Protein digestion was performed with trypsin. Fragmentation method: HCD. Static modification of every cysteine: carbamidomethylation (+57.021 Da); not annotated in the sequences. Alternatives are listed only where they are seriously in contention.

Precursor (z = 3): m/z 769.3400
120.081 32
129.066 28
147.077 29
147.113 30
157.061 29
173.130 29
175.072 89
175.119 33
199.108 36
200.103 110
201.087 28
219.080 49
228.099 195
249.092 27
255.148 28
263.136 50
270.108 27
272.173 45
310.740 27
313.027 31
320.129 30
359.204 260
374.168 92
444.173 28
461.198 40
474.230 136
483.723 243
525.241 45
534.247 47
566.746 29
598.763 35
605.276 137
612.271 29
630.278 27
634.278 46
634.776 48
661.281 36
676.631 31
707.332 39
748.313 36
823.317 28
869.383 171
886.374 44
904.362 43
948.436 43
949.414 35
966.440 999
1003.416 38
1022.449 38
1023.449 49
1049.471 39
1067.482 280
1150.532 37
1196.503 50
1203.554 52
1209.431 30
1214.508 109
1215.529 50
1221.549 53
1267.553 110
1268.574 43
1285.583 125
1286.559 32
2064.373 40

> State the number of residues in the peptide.
Its length is 22 residues.

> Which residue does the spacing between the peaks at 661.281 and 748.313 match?
The step is 87.032; serine (S) has residue mass 87.032 and matches it.

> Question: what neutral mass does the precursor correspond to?
By the relation M = (m/z − 1.00728) × 3, M is 2304.998 Da.

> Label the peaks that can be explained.
175.12 (y1), 272.17 (y2), 359.20 (y3), 474.23 (y4), 605.28 (y5), 869.38 (y7), 966.44 (y8), 483.72 (y8++), 1067.48 (y9), 534.25 (y9++), 175.07 (b2), 374.17 (b4), 461.20 (b5), 661.28 (b7), 748.31 (b8), 255.15 (y2-NH3), 948.44 (y8-H2O), 949.41 (y8-NH3), 1049.47 (y9-H2O), 525.24 (y9-H2O++), 1196.50 (y10-H2O), 598.76 (y10-H2O++), 1267.55 (y11-H2O), 634.28 (y11-H2O++), 634.78 (y11-NH3++), 1022.45 (y19-NH3++), 157.06 (b2-H2O), 228.10 (b3-H2O), 444.17 (b5-NH3), 904.36 (b10-H2O), 147.08 (a2), 199.11 (int TP), 200.10 (int AQ), 201.09 (int AE), 219.08 (int AM[Oxidation]), 249.09 (int M[Oxidation]T), 320.13 (int AM[Oxidation]T)

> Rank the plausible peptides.
SSAQSAESSSVAM[Oxidation]TPTYMDSPR
Match probability: 0.99

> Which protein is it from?
GATOR1 complex protein DEPDC5 (DEPDC5, O75140), residues 1066 to 1087.